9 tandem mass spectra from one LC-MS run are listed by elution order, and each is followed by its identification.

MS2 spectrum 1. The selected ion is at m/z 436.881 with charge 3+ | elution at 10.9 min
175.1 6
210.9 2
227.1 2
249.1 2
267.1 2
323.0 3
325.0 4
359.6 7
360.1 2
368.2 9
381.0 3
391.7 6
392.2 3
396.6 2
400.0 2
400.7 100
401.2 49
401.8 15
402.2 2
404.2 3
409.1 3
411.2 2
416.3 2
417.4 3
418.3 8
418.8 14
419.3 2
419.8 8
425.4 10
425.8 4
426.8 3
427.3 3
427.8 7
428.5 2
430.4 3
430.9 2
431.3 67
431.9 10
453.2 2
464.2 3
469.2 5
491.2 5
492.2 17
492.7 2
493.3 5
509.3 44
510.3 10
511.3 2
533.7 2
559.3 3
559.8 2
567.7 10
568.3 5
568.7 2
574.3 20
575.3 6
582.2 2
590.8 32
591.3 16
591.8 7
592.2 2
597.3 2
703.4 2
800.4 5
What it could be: {"KNEHPEGLNDR": "confident, 99%"}
Modifications: none | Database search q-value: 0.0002 | Protein's organism: Bifidobacterium longum | Order taken from the database: N2-H4, G7-L8, N9-D10
Ions assigned:
y1	175.1
b6++	368.2
y7++	400.7
y3	404.2
precursor-H2O+++	431.3
b4-H2O	491.2
b4-NH3	492.2
b4	509.3
b10++	567.7
y5	574.3
y5 iso1	575.3
y10++	590.8
y6	703.4
y7	800.4

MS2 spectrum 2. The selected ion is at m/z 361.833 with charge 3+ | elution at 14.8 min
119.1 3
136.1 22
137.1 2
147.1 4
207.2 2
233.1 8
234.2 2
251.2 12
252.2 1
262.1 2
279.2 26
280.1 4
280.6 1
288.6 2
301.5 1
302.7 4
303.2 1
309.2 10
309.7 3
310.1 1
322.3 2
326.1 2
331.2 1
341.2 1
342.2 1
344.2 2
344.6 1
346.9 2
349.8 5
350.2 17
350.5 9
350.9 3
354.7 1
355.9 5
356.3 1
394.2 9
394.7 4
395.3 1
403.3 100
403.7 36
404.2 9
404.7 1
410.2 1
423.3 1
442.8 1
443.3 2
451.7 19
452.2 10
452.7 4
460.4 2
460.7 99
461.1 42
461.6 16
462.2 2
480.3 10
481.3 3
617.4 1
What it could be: {"YDSTHGTFR": "confident, 99%"}
Modifications: none | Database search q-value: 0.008 | Protein's organism: Bifidobacterium longum | Order taken from the database: S3-T4, G6-R9
Ions assigned:
imm. Y	136.1
a2	251.2
b2	279.2
b5++	302.7
y5++	309.2
y7-H2O++	394.2
y7++	403.3
y8-H2O++	451.7
y8++	460.7
y4	480.3
y4 iso1	481.3

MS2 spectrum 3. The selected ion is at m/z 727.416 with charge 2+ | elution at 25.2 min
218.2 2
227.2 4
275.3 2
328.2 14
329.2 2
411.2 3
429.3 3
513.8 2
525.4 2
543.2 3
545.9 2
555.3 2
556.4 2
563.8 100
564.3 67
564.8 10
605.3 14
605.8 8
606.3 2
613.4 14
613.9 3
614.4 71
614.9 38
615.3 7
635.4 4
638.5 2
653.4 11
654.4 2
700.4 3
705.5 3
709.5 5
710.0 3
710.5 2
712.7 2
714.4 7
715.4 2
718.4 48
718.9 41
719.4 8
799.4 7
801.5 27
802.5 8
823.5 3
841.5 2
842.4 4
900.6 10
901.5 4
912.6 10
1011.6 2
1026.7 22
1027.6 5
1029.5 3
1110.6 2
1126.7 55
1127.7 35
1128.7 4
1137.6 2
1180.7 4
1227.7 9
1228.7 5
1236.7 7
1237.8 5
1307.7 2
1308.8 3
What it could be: {"ILTPEVSTPQAVAK": "confident, 99%"}
Modifications: none | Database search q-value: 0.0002 | Protein's organism: Bifidobacterium longum | Order taken from the database: P9-A11
Ions assigned:
y2	218.2
b2	227.2
b3	328.2
y11++	563.8
y12-H2O++	605.3
y6	613.4
y12++	614.4
b6-H2O	635.4
b6	653.4
b6 iso1	654.4
y7	714.4
y7 iso1	715.4
precursor-H2O++	718.4
y8	801.5
y8 iso1	802.5
b8-H2O	823.5
b8	841.5
y9	900.6
y9 iso1	901.5
y10-H2O	1011.6
y10	1029.5
y11	1126.7
y11 iso1	1127.7
b11	1137.6
y12	1227.7
y12 iso1	1228.7
b12	1236.7
b12 iso1	1237.8
b13	1307.7

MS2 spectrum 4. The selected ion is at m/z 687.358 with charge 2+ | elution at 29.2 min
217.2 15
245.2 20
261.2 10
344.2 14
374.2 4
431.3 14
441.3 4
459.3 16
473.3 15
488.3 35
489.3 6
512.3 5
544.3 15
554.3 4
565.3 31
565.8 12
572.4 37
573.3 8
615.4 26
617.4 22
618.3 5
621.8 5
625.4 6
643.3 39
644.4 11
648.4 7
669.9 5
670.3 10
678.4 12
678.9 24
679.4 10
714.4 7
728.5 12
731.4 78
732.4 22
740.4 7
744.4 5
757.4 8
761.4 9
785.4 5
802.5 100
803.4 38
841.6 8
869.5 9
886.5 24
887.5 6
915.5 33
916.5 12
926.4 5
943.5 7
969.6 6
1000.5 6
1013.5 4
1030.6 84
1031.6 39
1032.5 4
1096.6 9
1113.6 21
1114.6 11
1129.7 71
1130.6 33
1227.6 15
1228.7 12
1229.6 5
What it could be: {"MLVDLANEGGLNK": "confident, 99%"}
Modifications: none | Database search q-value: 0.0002 | Protein's organism: Bifidobacterium longum | Order taken from the database: none
Ions assigned:
a2	217.2
b2	245.2
y2	261.2
b3	344.2
y3	374.2
y4	431.3
b4-H2O	441.3
b4	459.3
y5	488.3
y5 iso1	489.3
a5	544.3
b5-H2O	554.3
y11++	565.3
b5	572.4
b5 iso1	573.3
a6	615.4
y6	617.4
y6 iso1	618.3
y12++	621.8
b6-H2O	625.4
b6	643.3
b6 iso1	644.4
precursor-H2O++	678.4
y7-NH3	714.4
y7	731.4
y7 iso1	732.4
b7-NH3	740.4
b7	757.4
y8-NH3	785.4
y8	802.5
y8 iso1	803.4
b8-NH3	869.5
b8	886.5
b8 iso1	887.5
y9	915.5
y9 iso1	916.5
b9-NH3	926.4
b9	943.5
b10	1000.5
y10-NH3	1013.5
y10	1030.6
y10 iso1	1031.6
b11-NH3	1096.6
b11	1113.6
b11 iso1	1114.6
y11	1129.7
y11 iso1	1130.6
b12	1227.6
b12 iso1	1228.7

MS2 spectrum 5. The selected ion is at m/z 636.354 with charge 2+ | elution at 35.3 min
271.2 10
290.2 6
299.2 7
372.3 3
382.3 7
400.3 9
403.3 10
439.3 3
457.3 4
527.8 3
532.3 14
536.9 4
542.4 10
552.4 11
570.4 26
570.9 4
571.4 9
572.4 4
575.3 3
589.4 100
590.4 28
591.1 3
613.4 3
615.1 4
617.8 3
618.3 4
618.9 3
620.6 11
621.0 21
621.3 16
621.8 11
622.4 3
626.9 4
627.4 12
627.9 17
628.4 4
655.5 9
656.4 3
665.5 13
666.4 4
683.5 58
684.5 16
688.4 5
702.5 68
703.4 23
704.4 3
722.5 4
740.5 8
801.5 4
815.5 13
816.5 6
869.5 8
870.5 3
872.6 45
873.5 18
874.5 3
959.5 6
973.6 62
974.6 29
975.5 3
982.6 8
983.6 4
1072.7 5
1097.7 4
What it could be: {"AGGITGILGELDR": "confident, 99%"}
Modifications: none | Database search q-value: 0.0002 | Protein's organism: Bifidobacterium longum | Order taken from the database: A1-I4
Ions assigned:
a4	271.2
y2	290.2
b4	299.2
a5	372.3
b5-H2O	382.3
b5	400.3
y3	403.3
b6-H2O	439.3
b6	457.3
y4	532.3
a7	542.4
b7-H2O	552.4
b7	570.4
y5	589.4
y5 iso1	590.4
precursor-H2O++	627.4
a8	655.5
b8-H2O	665.5
b8-H2O iso1	666.4
b8	683.5
y6	702.5
y6 iso1	703.4
b9-H2O	722.5
b9	740.5
y7	815.5
y7 iso1	816.5
b10	869.5
b10 iso1	870.5
y8	872.6
y8 iso1	873.5
y9	973.6
y9 iso1	974.6
b11	982.6
b11 iso1	983.6
b12	1097.7

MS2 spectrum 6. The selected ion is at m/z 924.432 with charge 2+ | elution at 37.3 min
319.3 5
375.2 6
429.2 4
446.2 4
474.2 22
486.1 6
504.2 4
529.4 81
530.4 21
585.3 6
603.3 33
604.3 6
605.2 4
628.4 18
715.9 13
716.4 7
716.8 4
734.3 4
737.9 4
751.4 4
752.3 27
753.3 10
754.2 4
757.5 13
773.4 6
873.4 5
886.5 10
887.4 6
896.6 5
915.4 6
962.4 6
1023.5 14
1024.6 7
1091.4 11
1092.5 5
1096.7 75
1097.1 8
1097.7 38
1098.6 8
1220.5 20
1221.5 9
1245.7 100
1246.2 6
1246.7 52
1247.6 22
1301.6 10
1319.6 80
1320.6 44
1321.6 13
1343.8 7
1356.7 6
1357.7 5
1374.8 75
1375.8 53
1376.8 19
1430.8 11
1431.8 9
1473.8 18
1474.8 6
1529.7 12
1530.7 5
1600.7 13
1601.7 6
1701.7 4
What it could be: {"GDMAVEC[+45.9877]PLEEVPLATK": "fairly confident, 90%"}
Protein's organism: Bifidobacterium longum
Ions assigned:
y3	319.3
b4	375.2
a5	446.2
b5	474.2
y5	529.4
y5 iso1	530.4
b6-H2O	585.3
b6	603.3
b6 iso1	604.3
y6	628.4
b7-H2O	734.3
b7	752.3
b7 iso1	753.3
y7	757.5
y8	886.5
y8 iso1	887.4
precursor-H2O++	915.4
b9	962.4
b10	1091.4
b10 iso1	1092.5
y10	1096.7
b11	1220.5
b11 iso1	1221.5
y11	1245.7
b12-H2O	1301.6
b12	1319.6
b12 iso1	1320.6
y12-H2O	1356.7
y12	1374.8
y12 iso1	1375.8
y13	1473.8
y13 iso1	1474.8
b14	1529.7
b14 iso1	1530.7
b15	1600.7
b15 iso1	1601.7
b16	1701.7

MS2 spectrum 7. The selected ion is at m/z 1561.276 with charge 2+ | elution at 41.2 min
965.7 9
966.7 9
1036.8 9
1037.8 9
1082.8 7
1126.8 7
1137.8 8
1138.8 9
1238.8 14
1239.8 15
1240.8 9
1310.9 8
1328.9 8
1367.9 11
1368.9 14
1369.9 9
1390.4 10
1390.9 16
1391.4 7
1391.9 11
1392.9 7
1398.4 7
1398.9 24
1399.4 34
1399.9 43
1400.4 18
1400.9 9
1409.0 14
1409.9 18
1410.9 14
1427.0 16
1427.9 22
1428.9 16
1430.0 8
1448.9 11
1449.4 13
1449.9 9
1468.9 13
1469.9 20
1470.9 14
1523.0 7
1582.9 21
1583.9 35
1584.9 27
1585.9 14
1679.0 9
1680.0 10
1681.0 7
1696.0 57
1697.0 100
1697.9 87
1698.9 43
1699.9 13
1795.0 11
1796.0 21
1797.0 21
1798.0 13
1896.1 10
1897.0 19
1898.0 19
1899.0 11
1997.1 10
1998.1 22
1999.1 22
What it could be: {"VQVPDGSVTELTTVLNTETTADEINEAFK": "fairly confident, 90%"}
Modifications: none | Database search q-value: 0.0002 | Protein's organism: Bifidobacterium longum | Order taken from the database: V1-V3, P4-L11, D22-K29
Ions assigned:
y8	965.7
y9	1036.8
y10	1137.8
y11	1238.8
b13-NH3	1310.9
y12	1367.9
y26++	1398.4
b14-H2O	1409.0
b14-NH3	1409.9
b14-NH3 iso1	1410.9
b14	1427.0
y13	1468.9
b15-NH3	1523.0
y14	1582.9
y15-NH3	1679.0
y15-NH3 iso1	1680.0
y15	1696.0
y16	1795.0
y17	1896.1
y18	1997.1

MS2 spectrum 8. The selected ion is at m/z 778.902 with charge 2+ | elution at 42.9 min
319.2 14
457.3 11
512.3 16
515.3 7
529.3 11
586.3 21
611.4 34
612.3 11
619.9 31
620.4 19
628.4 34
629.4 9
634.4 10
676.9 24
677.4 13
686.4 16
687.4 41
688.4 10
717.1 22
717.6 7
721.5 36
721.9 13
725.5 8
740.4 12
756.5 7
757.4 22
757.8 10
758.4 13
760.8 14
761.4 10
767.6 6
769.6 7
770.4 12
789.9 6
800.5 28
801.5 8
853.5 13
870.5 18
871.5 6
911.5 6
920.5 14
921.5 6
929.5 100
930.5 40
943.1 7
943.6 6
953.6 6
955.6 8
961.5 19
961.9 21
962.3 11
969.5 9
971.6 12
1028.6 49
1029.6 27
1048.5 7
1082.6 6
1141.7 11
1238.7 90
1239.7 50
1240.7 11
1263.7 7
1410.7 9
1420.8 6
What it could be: {"FGNPLVELTEYFK": "confident, 99%"}
Modifications: none | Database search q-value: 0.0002 | Protein's organism: Bifidobacterium longum | Order taken from the database: F1-G2
Ions assigned:
b3	319.2
y3	457.3
b5-NH3	512.3
b5	529.3
y4	586.3
y10++	619.9
b6	628.4
b6 iso1	629.4
y11++	676.9
y5	687.4
y5 iso1	688.4
b7-NH3	740.4
b7	757.4
y6	800.5
y6 iso1	801.5
b8-NH3	853.5
b8	870.5
b8 iso1	871.5
y7-H2O	911.5
y7	929.5
y7 iso1	930.5
a9	943.6
b9-H2O	953.6
b9	971.6
y8	1028.6
y8 iso1	1029.6
b10-H2O	1082.6
y9	1141.7
y10	1238.7
y10 iso1	1239.7
b11	1263.7
b12	1410.7

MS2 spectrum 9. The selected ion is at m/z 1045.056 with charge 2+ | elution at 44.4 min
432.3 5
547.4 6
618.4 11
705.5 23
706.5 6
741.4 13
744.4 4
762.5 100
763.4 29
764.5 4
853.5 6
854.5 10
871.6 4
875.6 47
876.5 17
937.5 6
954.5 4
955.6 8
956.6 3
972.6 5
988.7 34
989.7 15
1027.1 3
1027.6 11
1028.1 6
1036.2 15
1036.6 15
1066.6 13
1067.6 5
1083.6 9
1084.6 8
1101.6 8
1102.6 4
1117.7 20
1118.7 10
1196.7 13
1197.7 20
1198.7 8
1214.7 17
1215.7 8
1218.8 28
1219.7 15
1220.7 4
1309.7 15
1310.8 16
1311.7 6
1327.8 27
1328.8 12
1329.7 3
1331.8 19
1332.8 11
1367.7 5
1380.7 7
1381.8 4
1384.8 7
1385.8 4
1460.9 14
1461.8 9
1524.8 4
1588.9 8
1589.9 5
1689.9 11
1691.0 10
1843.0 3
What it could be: {"QASITQELTEIIGSADALTK": "confident, 99%"}
Modifications: none | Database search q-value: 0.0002 | Protein's organism: Bifidobacterium longum | Order taken from the database: Q1-I4, A17-K20
Ions assigned:
y4	432.3
y5	547.4
y6	618.4
y7	705.5
y7 iso1	706.5
b7-NH3	741.4
y8-H2O	744.4
y8	762.5
y8 iso1	763.4
b8-H2O	853.5
b8-NH3	854.5
b8	871.6
y9	875.6
y9 iso1	876.5
b9-H2O	954.5
b9-NH3	955.6
b9-NH3 iso1	956.6
b9	972.6
y10	988.7
y10 iso1	989.7
precursor-H2O++	1036.2
b10-H2O	1083.6
b10	1101.6
b10 iso1	1102.6
y11	1117.7
y11 iso1	1118.7
b11-H2O	1196.7
b11-NH3	1197.7
b11-NH3 iso1	1198.7
b11	1214.7
b11 iso1	1215.7
y12	1218.8
y12 iso1	1219.7
b12-H2O	1309.7
b12-NH3	1310.8
b12-NH3 iso1	1311.7
b12	1327.8
b12 iso1	1328.8
y13	1331.8
y13 iso1	1332.8
b13-NH3	1367.7
b13	1384.8
b13 iso1	1385.8
y14	1460.9
y14 iso1	1461.8
b15-H2O	1524.8
y15	1588.9
y15 iso1	1589.9
y16	1689.9
y16 iso1	1691.0

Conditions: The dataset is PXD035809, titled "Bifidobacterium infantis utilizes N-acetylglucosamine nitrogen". The study's record names Bifidobacterium longum subsp. infantis and Bifidobacterium longum subsp. infantis ATCC 15697 = JCM 1222 = DSM 20088. Sample details: strain: ATCC 15697 (UMA 272); material: cells; medium: modified MRS with L-cysteine 0.03% only; time: mid-exponential phase. Protease: trypsin. Which instrument? Orbitrap Fusion. MS2 resolution: low (0.5 m/z tolerance).